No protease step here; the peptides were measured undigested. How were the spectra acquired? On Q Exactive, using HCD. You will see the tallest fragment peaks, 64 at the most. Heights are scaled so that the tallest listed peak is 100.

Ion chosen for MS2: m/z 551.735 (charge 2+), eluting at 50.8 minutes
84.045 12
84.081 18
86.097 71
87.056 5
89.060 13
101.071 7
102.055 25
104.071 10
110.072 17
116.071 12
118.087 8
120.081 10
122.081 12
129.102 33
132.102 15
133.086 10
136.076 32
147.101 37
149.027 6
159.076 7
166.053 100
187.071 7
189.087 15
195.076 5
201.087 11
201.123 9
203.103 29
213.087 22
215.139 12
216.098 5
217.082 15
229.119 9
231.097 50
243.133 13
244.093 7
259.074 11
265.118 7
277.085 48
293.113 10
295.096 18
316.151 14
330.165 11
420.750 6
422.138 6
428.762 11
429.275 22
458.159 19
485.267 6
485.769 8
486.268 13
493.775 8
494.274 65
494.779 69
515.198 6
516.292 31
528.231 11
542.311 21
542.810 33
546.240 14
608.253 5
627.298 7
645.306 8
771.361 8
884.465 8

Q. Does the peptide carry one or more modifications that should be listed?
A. Yes. Mods: oxidation on M9.

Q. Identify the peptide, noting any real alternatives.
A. TEVTDVYEM[Oxidation]
Assignment confidence: 99%

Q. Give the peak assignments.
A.
y(1) 166.05
b(2) 231.10
y(2)-18 277.09
immonium Y 136.08
a(2) 203.10
immonium E 102.06
b(2)-18 213.09
y(3) 458.16
y(2) 295.10
int(VTD) 316.15
b(5) 546.24
immonium E-18 84.05
b(5)-18 528.23
b(3) 330.17
b(6) 645.31
b(6)-18 627.30
y(5)-64 608.25